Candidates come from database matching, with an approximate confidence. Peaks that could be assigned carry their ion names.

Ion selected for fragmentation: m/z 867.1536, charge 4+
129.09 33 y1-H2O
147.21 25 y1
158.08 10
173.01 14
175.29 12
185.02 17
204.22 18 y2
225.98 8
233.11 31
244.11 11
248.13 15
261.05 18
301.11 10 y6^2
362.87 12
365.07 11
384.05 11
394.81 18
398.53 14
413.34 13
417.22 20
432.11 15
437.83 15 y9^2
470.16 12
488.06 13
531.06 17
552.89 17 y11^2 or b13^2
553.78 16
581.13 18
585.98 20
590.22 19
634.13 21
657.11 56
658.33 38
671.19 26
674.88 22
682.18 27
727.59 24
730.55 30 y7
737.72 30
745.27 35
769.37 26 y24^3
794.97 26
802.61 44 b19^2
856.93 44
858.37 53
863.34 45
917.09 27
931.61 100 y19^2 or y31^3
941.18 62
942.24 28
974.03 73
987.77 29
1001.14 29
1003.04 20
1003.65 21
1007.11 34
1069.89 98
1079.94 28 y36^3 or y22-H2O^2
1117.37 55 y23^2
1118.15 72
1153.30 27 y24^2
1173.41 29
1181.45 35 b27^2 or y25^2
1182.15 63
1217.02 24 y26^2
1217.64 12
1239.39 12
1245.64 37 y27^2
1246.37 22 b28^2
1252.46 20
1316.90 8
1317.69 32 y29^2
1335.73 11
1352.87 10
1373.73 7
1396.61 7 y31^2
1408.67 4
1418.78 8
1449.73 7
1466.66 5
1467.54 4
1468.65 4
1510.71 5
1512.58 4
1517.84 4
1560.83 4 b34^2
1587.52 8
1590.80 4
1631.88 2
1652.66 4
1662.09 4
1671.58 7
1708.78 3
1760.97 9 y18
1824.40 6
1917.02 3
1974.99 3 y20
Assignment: QTGSDNAGTGSGAGAGSDITEGKGDAVETGSEVRAAGK 99%
Mods: none; Calculated monoisotopic mass: 3464.5888 Da; Precursor error: -1.0 ppm; Explained intensity: 28%; Backbone bonds with an ion: 16 of 37; Protein: A-kinase anchoring protein 17A (Akap17a, A0AAA9WW07); Position in protein: 581-618; Organism: Mus musculus; Observed mass: 3464.585 Da

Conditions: Taxon: Mus musculus. The sample: strain: Swiss; material: brain synaptic membrane fraction; time: postnatal day 15; extract: co-immunoprecipitation, on-bead tryptic digest. For digestion, trypsin was used. Precursors were fragmented using HCD; instrument: Orbitrap Fusion. Fragment m/z values are accurate only to about 0.5.